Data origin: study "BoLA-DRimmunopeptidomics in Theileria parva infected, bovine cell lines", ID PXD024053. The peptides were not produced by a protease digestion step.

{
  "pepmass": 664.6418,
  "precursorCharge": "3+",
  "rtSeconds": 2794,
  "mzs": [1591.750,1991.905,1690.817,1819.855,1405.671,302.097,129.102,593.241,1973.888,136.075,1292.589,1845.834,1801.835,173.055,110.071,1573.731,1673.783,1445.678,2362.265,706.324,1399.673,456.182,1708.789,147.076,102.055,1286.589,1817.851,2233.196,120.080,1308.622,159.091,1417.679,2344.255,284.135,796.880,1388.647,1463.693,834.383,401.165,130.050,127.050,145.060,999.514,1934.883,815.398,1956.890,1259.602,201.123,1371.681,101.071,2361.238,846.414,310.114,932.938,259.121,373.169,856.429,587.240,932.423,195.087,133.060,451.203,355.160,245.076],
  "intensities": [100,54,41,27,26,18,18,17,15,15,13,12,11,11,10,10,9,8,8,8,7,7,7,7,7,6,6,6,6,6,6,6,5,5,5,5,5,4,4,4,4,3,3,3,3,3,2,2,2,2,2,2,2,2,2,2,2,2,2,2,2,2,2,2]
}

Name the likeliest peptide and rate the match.
GDEVWLRMGNGALHGDHQ (99%)

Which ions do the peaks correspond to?
* 1591.750 = y14
* 1991.905 = prec
* 1690.817 = y15
* 1819.855 = y16
* 1405.671 = y13
* 302.097 = b3
* 593.241 = y5
* 1292.589 = y12
* 1845.834 = b17
* 1801.835 = y16-18
* 173.055 = b2
* 110.071 = immonium H
* 1573.731 = y14-18
* 1673.783 = y15-17
* 706.324 = y6
* 1399.673 = b13
* 456.182 = y4
* 1708.789 = b16
* 147.076 = y1
* 102.055 = immonium E
* 1286.589 = b12
* 1817.851 = a17
* 159.091 = immonium W
* 284.135 = y2
* 1388.647 = y13-17
* 834.383 = y8
* 401.165 = b4
* 130.050 = y1-17
* 145.060 = a2
* 1934.883 = y17
* 1371.681 = a13
* 101.071 = immonium Q
* 310.114 = HGD internal
* 373.169 = a4
* 856.429 = b7
* 587.240 = b5
* 195.087 = HG internal
* 245.076 = DE internal